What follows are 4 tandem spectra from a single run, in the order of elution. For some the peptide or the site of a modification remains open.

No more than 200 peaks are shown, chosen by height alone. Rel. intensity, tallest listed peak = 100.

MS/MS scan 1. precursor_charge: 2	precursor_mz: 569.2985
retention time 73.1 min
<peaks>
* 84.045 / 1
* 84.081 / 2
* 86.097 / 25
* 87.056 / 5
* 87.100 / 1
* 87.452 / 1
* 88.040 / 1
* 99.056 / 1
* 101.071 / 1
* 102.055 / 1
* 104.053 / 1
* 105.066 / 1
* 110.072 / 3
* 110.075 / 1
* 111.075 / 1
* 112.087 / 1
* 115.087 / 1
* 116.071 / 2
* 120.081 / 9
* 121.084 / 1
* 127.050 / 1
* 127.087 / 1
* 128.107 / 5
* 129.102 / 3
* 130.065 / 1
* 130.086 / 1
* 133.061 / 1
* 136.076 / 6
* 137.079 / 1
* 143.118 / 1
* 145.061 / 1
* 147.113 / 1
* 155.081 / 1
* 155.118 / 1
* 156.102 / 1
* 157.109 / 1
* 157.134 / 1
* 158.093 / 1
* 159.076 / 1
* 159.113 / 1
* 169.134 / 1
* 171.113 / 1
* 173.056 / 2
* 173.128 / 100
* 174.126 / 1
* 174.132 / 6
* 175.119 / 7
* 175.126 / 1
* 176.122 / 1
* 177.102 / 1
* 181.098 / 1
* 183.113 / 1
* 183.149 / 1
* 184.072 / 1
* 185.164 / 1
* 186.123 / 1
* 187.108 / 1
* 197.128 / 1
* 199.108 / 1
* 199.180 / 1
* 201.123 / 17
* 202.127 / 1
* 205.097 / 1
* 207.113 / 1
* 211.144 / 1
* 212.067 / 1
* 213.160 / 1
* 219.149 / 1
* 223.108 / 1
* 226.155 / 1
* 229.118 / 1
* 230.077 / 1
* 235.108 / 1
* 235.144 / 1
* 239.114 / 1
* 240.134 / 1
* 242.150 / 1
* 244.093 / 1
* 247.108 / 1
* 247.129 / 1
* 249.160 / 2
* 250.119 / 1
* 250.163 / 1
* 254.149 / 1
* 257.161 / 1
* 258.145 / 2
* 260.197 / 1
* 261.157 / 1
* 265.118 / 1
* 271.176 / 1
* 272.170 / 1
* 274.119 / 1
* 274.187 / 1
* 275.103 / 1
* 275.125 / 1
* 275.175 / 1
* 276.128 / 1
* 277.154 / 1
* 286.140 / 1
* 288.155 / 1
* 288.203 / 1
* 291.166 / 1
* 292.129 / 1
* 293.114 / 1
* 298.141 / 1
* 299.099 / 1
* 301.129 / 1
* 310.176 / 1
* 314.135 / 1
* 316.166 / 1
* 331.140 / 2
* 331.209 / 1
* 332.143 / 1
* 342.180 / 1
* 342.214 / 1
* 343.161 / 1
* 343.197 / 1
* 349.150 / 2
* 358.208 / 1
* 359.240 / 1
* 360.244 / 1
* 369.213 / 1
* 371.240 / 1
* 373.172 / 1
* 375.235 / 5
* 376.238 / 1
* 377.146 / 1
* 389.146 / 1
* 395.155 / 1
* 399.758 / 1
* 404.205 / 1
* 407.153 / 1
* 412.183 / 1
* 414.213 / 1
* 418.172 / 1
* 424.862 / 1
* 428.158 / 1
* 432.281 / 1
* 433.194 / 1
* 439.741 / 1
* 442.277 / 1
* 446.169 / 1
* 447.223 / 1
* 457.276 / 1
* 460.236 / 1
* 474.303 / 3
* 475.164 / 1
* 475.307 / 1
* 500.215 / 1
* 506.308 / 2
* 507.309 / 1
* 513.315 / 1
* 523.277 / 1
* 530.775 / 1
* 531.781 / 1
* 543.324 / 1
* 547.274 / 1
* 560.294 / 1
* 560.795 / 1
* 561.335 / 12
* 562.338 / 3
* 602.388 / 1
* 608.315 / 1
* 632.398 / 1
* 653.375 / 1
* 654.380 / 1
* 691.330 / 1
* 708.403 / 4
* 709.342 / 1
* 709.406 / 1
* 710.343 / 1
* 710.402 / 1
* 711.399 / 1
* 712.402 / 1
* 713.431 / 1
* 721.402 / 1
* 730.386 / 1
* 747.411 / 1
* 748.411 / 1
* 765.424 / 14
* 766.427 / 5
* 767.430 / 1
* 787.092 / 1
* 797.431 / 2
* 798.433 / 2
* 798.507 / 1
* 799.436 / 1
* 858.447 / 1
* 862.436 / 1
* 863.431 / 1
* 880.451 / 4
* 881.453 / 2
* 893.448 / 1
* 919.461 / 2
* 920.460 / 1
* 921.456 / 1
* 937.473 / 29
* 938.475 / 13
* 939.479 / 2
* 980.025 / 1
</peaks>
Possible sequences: {"SIGN(+0.98)GFSVTVR": "99%"}
Mods: deamidation on N4; Precursor error: -0.1 ppm; Share of listed intensity explained: 76%; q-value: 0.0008
Assigned peaks: immonium L/I (86.097) | immonium L/I M+1 (87.100) | immonium R-17 (112.087) | immonium F (120.081) | immonium F M+1 (121.084) | int. IG-28 (143.118) | int. GN(+0.98)-28 (145.061) | y1-18 (157.109) | y1-17 (158.093) | int. SV-28 (159.113) | int. IG (171.113) | int. GN(+0.98) (173.056) | a2 (173.128) | a2 M+1 (174.132) | y1 (175.119) | y1 M+1 (176.122) | int. GF-28 (177.102) | b2-18 (183.113) | int. SV (187.108) | b2 (201.123) | b2 M+1 (202.127) | int. GF (205.097) | int. FS-28 (207.113) | int. GN(+0.98)G (230.077) | int. FS (235.108) | b3-18 (240.134) | y2-17 (257.161) | b3 (258.145) | int. GFS-18 (274.119) | y2 (274.187) | int. IGN(+0.98) (286.140) | int. SVT (288.155) | int. GFS (292.129) | int. IGN(+0.98)G (343.161) | y3-17 (358.208) | b4 (373.172) | y3 (375.235) | y3 M+1 (376.238) | int. GN(+0.98)GF (377.146) | int. N(+0.98)GFS (407.153) | b5-18 (412.183) | y4-17 (457.276) | y9-18^2 (460.236) | y4 (474.303) | y4 M+1 (475.307) | y5-18 (543.324) | precursor-18^2 (560.294) | precursor-18^2 M+1 (560.795) | y5 (561.335) | y5 M+1 (562.338) | y6 (708.403) | y6 M+1 (709.406) | y7-18 (747.411) | y7-18 M+1 (748.411) | y7 (765.424) | y7 M+1 (766.427) | y7 M+2 (767.430) | y8-18 (862.436) | y8 (880.451) | y8 M+1 (881.453) | y9-18 (919.461) | y9-18 M+1 (920.460) | y9-18 M+2 (921.456) | y9 (937.473) | y9 M+1 (938.475) | y9 M+2 (939.479)

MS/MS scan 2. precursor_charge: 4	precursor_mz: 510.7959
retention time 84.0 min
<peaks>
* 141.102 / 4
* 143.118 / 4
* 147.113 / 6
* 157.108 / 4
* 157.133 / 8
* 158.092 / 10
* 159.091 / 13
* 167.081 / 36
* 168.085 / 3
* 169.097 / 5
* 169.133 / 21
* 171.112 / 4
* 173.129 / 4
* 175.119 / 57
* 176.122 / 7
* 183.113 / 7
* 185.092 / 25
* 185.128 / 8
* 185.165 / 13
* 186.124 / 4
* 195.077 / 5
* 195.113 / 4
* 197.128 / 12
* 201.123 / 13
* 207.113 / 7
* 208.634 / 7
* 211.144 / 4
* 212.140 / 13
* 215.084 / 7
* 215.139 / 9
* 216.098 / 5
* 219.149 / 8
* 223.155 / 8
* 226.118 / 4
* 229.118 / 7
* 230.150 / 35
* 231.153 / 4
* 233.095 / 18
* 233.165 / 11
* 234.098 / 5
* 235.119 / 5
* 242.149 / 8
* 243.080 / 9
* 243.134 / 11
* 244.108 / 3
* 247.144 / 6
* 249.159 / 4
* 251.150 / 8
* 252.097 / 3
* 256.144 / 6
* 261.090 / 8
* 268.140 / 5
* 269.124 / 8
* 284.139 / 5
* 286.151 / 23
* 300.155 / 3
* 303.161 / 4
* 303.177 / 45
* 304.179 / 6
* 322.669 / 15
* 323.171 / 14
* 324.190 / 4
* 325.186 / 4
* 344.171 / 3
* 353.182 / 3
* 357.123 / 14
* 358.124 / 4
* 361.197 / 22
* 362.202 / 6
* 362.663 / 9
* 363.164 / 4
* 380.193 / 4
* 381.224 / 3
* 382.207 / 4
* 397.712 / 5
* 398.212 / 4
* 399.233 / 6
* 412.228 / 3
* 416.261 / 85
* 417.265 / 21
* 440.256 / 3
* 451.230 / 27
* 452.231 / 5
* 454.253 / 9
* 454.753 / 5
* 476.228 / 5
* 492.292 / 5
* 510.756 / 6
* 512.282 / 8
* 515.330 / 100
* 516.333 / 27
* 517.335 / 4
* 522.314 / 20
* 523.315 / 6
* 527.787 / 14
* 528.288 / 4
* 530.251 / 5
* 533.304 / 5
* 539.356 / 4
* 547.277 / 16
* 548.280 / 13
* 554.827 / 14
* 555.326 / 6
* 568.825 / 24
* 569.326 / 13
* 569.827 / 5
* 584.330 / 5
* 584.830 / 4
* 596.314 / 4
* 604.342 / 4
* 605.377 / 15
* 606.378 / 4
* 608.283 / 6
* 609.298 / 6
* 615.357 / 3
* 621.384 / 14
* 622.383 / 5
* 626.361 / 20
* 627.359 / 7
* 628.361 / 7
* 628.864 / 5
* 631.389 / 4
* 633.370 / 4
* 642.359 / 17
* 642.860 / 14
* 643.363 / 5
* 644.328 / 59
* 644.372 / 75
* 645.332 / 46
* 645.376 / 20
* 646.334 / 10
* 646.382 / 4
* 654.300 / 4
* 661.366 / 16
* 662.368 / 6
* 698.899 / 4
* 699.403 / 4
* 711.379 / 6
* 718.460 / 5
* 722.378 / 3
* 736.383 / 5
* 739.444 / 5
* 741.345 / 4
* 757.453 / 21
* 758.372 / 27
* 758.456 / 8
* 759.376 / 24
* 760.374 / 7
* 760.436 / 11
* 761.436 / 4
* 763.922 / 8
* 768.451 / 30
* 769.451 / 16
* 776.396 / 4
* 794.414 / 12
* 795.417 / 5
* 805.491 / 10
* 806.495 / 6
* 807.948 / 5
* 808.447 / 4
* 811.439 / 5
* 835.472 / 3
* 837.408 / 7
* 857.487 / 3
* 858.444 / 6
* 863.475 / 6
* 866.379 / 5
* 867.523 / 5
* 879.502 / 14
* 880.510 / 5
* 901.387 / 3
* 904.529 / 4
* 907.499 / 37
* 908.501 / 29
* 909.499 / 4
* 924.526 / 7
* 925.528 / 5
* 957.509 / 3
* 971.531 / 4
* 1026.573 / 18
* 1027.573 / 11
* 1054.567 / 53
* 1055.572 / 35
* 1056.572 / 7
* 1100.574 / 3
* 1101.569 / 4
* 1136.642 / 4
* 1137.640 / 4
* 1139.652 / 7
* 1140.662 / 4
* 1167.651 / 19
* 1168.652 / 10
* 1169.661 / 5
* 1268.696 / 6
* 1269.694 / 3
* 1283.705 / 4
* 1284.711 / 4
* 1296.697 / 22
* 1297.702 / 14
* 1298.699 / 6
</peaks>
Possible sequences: {"TKPVQDRPTLFLEVIQR": "99%"}
Mods: none; Precursor error: +0.8 ppm; Share of listed intensity explained: 34%; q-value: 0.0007
Assigned peaks: y1-18 (157.108) | y1-17 (158.092) | y1 (175.119) | y1 M+1 (176.122) | y3^2 (208.634) | b2-18 (212.140) | b2 (230.150) | b2 M+1 (231.153) | y2-17 (286.151) | y2 (303.177) | y2 M+1 (304.179) | int. PVQ (325.186) | y3-17 (399.233) | y3 (416.261) | y3 M+1 (417.265) | y4 (515.330) | y4 M+1 (516.333) | y4 M+2 (517.335) | b10^2 (568.825) | b10^2 M+1 (569.326) | b10^2 M+2 (569.827) | int. PVQDR (596.314) | y15^3 (604.342) | y5-18 (626.361) | y5-18 M+1 (627.359) | b11^2 (642.359) | b11^2 M+1 (642.860) | b11^2 M+2 (643.363) | y5 (644.372) | y5 M+1 (645.376) | y5 M+2 (646.382) | b12^2 (698.899) | b12^2 M+1 (699.403) | y6-18 (739.444) | y6 (757.453) | y6 M+1 (758.456) | y13^2 (807.948) | y13^2 M+1 (808.447) | y14^2 (857.487) | y7 (904.529) | b16-18^2 (924.526) | b10 (1136.642) | b10 M+1 (1137.640) | b11 (1283.705) | b11 M+1 (1284.711)

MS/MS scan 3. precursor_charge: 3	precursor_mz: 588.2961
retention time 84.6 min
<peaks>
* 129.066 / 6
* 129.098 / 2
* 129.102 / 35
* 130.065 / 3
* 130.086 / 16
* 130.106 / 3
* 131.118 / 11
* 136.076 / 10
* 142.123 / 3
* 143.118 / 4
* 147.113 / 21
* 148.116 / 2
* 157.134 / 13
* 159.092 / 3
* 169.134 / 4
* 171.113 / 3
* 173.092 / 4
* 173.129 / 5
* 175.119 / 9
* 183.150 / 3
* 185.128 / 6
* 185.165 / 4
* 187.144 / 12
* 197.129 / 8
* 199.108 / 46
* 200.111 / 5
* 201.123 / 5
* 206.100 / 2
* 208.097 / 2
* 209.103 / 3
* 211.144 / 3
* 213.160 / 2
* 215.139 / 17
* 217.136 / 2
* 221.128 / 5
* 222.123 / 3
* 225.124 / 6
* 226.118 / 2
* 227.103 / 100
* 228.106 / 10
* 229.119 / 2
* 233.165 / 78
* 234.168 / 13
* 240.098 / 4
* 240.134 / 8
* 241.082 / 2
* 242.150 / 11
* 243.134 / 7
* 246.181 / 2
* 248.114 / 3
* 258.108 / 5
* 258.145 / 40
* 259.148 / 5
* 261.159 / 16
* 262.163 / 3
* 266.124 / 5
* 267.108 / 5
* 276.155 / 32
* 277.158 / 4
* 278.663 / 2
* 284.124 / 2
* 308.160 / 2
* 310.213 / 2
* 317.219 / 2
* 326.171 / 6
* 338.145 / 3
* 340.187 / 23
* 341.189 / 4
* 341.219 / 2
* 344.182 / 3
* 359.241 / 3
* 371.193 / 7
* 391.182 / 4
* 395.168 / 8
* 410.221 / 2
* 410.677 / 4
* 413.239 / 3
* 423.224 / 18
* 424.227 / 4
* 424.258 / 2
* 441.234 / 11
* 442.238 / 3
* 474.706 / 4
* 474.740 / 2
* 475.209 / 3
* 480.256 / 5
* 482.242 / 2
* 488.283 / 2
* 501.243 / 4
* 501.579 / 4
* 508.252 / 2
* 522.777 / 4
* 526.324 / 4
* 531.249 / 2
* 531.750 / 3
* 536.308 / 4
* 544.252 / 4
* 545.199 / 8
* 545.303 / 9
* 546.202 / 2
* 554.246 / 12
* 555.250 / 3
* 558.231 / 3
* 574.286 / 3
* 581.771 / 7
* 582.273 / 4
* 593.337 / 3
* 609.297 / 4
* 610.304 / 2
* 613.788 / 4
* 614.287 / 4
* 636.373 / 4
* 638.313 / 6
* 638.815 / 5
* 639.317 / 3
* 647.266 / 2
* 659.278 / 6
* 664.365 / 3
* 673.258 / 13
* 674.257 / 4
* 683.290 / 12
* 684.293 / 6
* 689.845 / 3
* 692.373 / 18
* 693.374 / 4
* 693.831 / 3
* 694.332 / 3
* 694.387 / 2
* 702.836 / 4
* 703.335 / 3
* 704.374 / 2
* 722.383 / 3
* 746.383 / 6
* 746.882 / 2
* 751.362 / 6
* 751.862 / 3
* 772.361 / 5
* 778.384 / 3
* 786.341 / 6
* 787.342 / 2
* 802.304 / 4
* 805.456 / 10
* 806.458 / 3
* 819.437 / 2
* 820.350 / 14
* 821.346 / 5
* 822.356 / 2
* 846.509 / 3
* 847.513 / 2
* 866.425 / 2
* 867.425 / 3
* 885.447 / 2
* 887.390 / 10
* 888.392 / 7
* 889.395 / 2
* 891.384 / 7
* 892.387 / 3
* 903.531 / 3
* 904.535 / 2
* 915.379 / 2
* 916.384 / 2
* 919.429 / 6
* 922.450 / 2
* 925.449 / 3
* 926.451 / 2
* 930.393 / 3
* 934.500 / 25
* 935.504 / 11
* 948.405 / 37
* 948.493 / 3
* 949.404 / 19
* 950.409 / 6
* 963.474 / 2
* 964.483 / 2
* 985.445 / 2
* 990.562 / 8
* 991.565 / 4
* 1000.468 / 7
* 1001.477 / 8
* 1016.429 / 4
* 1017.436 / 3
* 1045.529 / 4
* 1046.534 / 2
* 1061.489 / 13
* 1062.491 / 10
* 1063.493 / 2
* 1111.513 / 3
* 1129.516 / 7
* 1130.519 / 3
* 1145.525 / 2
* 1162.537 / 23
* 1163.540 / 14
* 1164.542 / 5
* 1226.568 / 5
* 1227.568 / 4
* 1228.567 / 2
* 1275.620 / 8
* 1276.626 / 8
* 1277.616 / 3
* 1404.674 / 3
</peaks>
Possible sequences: {"FLPEITIGAHEYDEK picked at isotope +1": "99%"}
Mods: none; Share of listed intensity explained: 47%; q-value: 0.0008
Assigned peaks: y1-18 (129.102) | y1-17 (130.086) | y1-18 M+1 (130.106) | immonium Y (136.076) | y1 (147.113) | y1 M+1 (148.116) | a2 (233.165) | a2 M+1 (234.168) | int. IGA (242.150) | y2-18 (258.145) | y2-18 M+1 (259.148) | b2 (261.159) | b2 M+1 (262.163) | int. GAH (266.124) | y2 (276.155) | y2 M+1 (277.158) | int. EIT-18 (326.171) | int. AHE (338.145) | int. LPE (340.187) | int. LPE M+1 (341.189) | int. EIT (344.182) | y3 (391.182) | int. GAHE (395.168) | y6^2 (410.677) | int. PEIT (441.234) | int. PEIT M+1 (442.238) | y8^2 (474.706) | y8^2 M+1 (475.209) | y13^3 (501.243) | y13^3 M+1 (501.579) | y9^2 (531.249) | y9^2 M+1 (531.750) | int. HEYD (545.199) | int. HEYD M+1 (546.202) | y4 (554.246) | y4 M+1 (555.250) | y10^2 (581.771) | y10^2 M+1 (582.273) | y11^2 (638.313) | y11^2 M+1 (638.815) | y11^2 M+2 (639.317) | y5 (683.290) | y5 M+1 (684.293) | y12-18^2 (693.831) | y12-18^2 M+1 (694.332) | y12^2 (702.836) | y12^2 M+1 (703.335) | y13^2 (751.362) | y13^2 M+1 (751.862) | y6 (820.350) | y6 M+1 (821.346) | y6 M+2 (822.356) | y7 (891.384) | y7 M+1 (892.387) | y8-18 (930.393) | y8 (948.405) | y8 M+1 (949.404) | y8 M+2 (950.409) | y9 (1061.489) | y9 M+1 (1062.491) | y9 M+2 (1063.493) | y10 (1162.537) | y10 M+1 (1163.540) | y10 M+2 (1164.542) | y11 (1275.620) | y11 M+1 (1276.626) | y12 (1404.674)

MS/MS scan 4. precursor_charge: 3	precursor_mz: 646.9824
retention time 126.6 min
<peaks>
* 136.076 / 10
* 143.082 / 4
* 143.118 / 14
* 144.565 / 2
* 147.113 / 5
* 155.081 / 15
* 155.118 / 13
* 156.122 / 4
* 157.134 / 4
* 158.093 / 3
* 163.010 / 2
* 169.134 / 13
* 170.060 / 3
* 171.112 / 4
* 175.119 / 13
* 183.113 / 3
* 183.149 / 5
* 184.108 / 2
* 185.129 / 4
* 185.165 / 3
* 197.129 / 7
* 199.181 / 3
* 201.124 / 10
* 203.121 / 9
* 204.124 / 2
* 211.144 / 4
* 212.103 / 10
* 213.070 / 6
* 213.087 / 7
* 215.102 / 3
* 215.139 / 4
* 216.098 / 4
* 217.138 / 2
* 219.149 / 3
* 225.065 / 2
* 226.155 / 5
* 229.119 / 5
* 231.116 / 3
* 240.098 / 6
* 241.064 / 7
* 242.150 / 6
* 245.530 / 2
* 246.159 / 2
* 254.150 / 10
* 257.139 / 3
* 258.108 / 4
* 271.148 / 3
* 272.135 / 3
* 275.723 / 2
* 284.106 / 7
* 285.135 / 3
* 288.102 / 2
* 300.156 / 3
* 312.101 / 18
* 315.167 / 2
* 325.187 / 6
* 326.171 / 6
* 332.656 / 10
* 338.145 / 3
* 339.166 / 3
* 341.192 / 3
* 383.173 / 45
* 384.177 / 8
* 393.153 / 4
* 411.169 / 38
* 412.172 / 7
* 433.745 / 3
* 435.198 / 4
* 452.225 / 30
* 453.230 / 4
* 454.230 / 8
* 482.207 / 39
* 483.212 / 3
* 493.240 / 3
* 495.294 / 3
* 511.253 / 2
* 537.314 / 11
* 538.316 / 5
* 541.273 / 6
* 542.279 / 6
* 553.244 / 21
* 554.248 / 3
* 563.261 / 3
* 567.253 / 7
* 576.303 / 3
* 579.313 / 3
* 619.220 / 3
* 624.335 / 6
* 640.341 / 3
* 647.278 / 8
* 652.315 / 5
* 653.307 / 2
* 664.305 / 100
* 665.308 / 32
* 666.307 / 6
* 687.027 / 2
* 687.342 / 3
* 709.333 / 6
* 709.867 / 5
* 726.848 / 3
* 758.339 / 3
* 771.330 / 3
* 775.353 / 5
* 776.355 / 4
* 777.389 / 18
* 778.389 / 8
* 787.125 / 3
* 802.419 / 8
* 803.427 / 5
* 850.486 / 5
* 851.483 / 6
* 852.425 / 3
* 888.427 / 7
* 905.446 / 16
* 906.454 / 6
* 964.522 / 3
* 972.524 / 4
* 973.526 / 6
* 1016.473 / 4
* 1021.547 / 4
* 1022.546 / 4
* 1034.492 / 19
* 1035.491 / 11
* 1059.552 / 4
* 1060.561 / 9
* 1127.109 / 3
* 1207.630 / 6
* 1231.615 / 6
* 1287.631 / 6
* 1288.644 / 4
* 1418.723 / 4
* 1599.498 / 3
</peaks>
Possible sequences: {"C(+39.99)PAVAAVGPVEQLPDYNR": "75%"}
Assigned peaks: immonium Y (136.076) | int. AA (143.082) | int. AV-28 (143.118) | int. GP (155.081) | y1-17 (158.093) | int. PV-28 (169.134) | int. AV (171.112) | y1 (175.119) | int. LP-28 (183.149) | int. PV (197.129) | int. VE-28 (201.124) | int. LP (211.144) | a2 (213.070) | int. PD (213.087) | int. VE (229.119) | int. EQ-18 (240.098) | b2 (241.064) | int. QL (242.150) | int. VGP (254.150) | int. EQ (258.108) | y2-17 (272.135) | a3 (284.106) | b3 (312.101) | int. AVGP (325.187) | int. PVE (326.171) | y5^2 (332.656) | a4 (383.173) | a4 M+1 (384.177) | b4 (411.169) | b4 M+1 (412.172) | y3-17 (435.198) | y3 (452.225) | y3 M+1 (453.230) | int. PVEQ (454.230) | b5 (482.207) | b5 M+1 (483.212) | b6 (553.244) | b6 M+1 (554.248) | y4 (567.253) | b7 (652.315) | y5 (664.305) | y5 M+1 (665.308) | y5 M+2 (666.307) | b8 (709.333) | y6 (777.389) | y6 M+1 (778.389) | y7-17 (888.427) | b11 (1034.492) | b11 M+1 (1035.491) | y11 (1287.631) | y11 M+1 (1288.644)

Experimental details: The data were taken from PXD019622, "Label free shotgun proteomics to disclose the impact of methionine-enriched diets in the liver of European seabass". This one is from Dicentrarchus labrax. Sample details: material: liver; time: 85 days of feeding. Digestion was done with trypsin. Spectra from Q Exactive.